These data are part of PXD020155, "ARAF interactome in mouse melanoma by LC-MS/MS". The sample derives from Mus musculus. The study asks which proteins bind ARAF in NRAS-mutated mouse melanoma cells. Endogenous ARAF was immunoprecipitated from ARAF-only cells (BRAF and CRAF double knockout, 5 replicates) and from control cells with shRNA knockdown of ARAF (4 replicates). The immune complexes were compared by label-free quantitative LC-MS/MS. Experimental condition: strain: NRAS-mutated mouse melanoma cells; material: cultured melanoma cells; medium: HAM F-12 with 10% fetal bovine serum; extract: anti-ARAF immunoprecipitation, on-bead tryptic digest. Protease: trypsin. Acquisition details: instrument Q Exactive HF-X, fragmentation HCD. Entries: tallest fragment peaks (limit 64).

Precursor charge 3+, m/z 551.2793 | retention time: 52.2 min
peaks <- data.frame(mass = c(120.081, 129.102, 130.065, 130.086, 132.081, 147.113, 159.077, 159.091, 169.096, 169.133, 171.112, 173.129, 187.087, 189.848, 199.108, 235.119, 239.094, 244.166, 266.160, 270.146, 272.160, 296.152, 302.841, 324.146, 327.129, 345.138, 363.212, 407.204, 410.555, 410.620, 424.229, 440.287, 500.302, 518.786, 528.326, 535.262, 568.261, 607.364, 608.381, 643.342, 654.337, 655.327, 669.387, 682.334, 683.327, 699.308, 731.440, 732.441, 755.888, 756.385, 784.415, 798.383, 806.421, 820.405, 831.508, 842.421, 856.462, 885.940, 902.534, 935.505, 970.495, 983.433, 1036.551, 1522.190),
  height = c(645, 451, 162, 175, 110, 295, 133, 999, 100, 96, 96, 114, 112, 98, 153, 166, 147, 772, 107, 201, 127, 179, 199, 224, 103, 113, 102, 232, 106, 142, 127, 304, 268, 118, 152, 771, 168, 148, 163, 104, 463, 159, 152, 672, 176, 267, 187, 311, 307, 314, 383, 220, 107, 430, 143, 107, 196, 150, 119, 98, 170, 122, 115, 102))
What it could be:
  RSYQFWDTQPVPK (99%)
Mods: none
Chemical formula: C77H110N20O21
Intensity explained: 47%
Cleavages seen: 8 of 12
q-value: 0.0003
Source protein: Glycylpeptide N-tetradecanoyltransferase 1 (Nmt1, O70310)
Residues: 115-127
Organism: Mus musculus
Neutral mass: 1650.816 Da
Order not fixed by the main ion series: R1-Y3, T8-Q9, P10-V11
Assignments: 120.081 Imm-F; 129.102 y1-H2O; 130.086 y1-NH3; 147.113 y1; 159.091 Imm-W; 244.166 y2; 327.129 int DTQ-H2O; 345.138 int DTQ; 407.204 b3; 440.287 y4; 535.262 b4; 654.337 a5; 669.387 y6; 682.334 b5; 784.415 y7; 970.495 y8; 983.433 b7